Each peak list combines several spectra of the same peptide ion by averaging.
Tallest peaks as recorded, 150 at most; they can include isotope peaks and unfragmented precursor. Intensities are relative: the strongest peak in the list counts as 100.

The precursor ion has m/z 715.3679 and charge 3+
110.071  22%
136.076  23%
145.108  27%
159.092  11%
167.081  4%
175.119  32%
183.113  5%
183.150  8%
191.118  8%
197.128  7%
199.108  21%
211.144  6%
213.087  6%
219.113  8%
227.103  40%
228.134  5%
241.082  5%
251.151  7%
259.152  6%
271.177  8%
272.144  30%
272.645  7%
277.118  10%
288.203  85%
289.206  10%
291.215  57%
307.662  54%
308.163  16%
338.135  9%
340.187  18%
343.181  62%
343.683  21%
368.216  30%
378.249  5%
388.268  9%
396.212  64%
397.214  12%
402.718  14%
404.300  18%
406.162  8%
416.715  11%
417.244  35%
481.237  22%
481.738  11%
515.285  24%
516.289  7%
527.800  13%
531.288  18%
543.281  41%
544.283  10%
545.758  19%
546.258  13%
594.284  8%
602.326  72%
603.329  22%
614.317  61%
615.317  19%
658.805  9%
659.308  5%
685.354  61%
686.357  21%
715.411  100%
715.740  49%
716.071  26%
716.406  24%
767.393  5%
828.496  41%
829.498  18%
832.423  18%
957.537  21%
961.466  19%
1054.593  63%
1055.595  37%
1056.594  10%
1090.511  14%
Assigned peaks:
110.071 → imm. H
145.108 → intact tag
175.119 → y1
191.118 → FA-CO internal
199.108 → EP-CO internal
219.113 → FA internal
227.103 → EP internal
259.152 → b2
271.177 → y2-NH3
272.144 → b4 2+
272.645 → b4 2+ isotope
277.118 → FE internal
288.203 → y2
289.206 → y2 isotope
307.662 → b5 2+
308.163 → b5 2+ isotope
340.187 → PEL internal
343.181 → b6 2+
343.683 → b6 2+ isotope
368.216 → a3
396.212 → b3
397.214 → b3 isotope
406.162 → FEE internal
416.715 → b7 2+
481.237 → b8 2+
481.738 → b8 2+ isotope
515.285 → a4
516.289 → a4 isotope
527.800 → y9 2+
531.288 → y4
543.281 → b4
544.283 → b4 isotope
545.758 → b9 2+
546.258 → b9 2+ isotope
594.284 → b10 2+
602.326 → y5
603.329 → y5 isotope
614.317 → b5
615.317 → b5 isotope
658.805 → b11 2+
659.308 → b11 2+ isotope
685.354 → b6
686.357 → b6 isotope
828.496 → y7
829.498 → y7 isotope
832.423 → b7
957.537 → y8
961.466 → b8
1054.593 → y9
1055.595 → y9 isotope
1056.594 → y9 2nd isotope
1090.511 → b9
Call: [iTRAQ4plex]-GGHFAAFEEPELLAQDIR (firm)
Chemical formula: C94[13C]3H146N25[15N]O29
Cleavages seen: 14 of 17
Order not fixed by the main ion series: G1-G2, Q15-D16

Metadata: The sample under study is from Plasmodium falciparum. Peptide fragmentation: HCD.